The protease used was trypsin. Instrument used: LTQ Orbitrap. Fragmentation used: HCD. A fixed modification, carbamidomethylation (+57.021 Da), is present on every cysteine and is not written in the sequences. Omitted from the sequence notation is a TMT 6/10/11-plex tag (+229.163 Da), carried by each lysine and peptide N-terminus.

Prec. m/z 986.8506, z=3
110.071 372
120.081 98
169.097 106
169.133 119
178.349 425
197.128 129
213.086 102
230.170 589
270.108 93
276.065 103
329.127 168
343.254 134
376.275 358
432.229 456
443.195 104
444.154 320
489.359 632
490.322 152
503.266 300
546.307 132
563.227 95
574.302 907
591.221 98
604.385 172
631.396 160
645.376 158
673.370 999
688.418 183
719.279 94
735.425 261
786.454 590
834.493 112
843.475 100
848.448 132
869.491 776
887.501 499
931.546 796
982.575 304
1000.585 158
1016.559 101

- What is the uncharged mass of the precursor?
  2957.530 Da = 3 × (m/z − 1.00728).

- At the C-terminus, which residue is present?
  Lysine [K].

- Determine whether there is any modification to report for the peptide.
  No, nothing to report.

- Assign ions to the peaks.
  y1 376.275, y2 489.359, y3 604.385, y4 735.425, y5 834.493, y6 931.546, b2 432.229, b3 503.266, b4 574.302, b5 673.370, b6 786.454, b7 887.501, b8 1000.585, b7-H2O 869.491, b8-H2O 982.575, a4 546.307, a5 645.376, int. PA 169.097, int. PV-CO 169.133, int. PV 197.128, int. CD 276.065, int. PAC 329.127, int. PVMD 443.195, int. PACD 444.154, int. PACDF 591.221, int. PACDFQ 719.279, imm H 110.071, imm F 120.081, whole tag 230.170

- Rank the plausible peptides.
  SDAAVLTIPACDFQATHPVMDLK
Confidence: confident, 99%
Likely co-fragmented peptide: LFPNSLDQTDM(ox)HGDSEYNIM(ox)FGPDICGPGTK [z=4] - b2 490.322, y4 631.396, y5 688.418, y6 848.448, b7 1016.559